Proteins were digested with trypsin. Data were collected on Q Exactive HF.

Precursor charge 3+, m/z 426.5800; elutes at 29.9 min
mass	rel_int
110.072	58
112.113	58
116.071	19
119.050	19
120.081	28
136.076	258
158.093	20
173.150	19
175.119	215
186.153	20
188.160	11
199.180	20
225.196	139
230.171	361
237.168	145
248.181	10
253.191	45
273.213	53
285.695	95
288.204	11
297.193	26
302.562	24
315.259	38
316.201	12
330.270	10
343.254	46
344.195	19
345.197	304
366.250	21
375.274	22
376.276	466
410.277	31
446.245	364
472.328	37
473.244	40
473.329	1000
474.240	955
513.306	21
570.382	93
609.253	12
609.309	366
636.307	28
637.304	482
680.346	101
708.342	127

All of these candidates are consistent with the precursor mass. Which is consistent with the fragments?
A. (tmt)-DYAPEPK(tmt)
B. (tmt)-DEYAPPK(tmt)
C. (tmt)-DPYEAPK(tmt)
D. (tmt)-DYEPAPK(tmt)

Answer: B ((tmt)-DEYAPPK(tmt)). The counts of b and y ions that match are 4 for A, 9 for B, 4 for C and 5 for D.

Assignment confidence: 0.99
Annotation: 136.076 (Imm-Y); 230.171 (cleaved tag); 237.168 (y2^2); 285.695 (y3^2); 345.197 (b1); 376.276 (y1); 446.245 (a2); 473.329 (y2); 474.240 (b2); 570.382 (y3); 609.309 (a3); 637.304 (b3); 680.346 (a4); 708.342 (b4)